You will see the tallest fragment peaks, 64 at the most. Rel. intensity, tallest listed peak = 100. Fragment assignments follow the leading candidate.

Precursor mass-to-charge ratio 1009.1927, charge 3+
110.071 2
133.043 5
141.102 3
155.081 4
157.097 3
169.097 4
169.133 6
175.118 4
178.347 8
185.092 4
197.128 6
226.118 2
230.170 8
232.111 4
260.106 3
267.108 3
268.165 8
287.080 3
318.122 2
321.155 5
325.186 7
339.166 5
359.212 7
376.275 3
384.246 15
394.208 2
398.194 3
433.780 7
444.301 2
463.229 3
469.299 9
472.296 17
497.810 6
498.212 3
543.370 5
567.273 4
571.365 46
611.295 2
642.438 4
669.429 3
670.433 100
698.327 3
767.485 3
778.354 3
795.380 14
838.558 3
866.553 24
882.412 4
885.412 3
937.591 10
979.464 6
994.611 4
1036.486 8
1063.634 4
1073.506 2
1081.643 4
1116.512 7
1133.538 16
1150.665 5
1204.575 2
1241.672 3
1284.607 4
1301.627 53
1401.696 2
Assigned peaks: {"y(1)": 175.118, "y(3)": 498.212, "y(4)": 611.295, "y(5)": 698.327, "y(6)": 795.380, "y(6)^2": 398.194, "y(7)": 882.412, "y(8)": 979.464, "y(9)": 1036.486, "y(10)": 1133.538, "y(10)^2": 567.273, "y(11)": 1204.575, "y(12)": 1301.627, "b(1)": 359.212, "b(2)": 472.296, "b(3)": 571.365, "b(4)": 670.433, "b(5)": 767.485, "b(6)": 866.553, "b(7)": 937.591, "b(8)": 994.611, "b(9)": 1081.643, "b(10)": 1241.672, "y(2)-NH3": 318.122, "y(6)-NH3": 778.354, "y(10)-NH3": 1116.512, "y(12)-NH3": 1284.607, "b(9)-H2O": 1063.634, "a(2)": 444.301, "a(3)": 543.370, "a(4)": 642.438, "a(6)": 838.558, "internal PA-CO": 141.102, "internal PG": 155.081, "internal PS-CO": 157.097, "internal PA": 169.097, "internal VP-CO": 169.133, "internal PS": 185.092, "internal VP": 197.128, "internal APG": 226.118, "internal C[Carbamidomethyl]V-CO": 232.111, "internal C[Carbamidomethyl]V": 260.106, "internal PVA": 268.165, "internal PVAG": 325.186, "internal PGPS": 339.166, "imm C(cam)": 133.043, "cleaved tag": 230.170}
Proposed peptide: [TMT6plex]-ELVVPVAGSC[Carbamidomethyl]VVDAVPAPGPSPSLYC[Carbamidomethyl]R
Estimated confidence: 99%
Modifications: a TMT 6/10/11-plex tag on the N-terminus, carbamidomethylation on C10 and carbamidomethylation on C26
Monoisotopic mass: 3024.5616 Da
Share of listed intensity explained: 85%
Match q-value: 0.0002
Taxon: Homo sapiens

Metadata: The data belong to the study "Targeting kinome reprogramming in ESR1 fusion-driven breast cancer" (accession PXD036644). The study's record names Homo sapiens and Mus musculus. Digested with trypsin. Spectra were acquired by HCD fragmentation; the instrument was LTQ Orbitrap.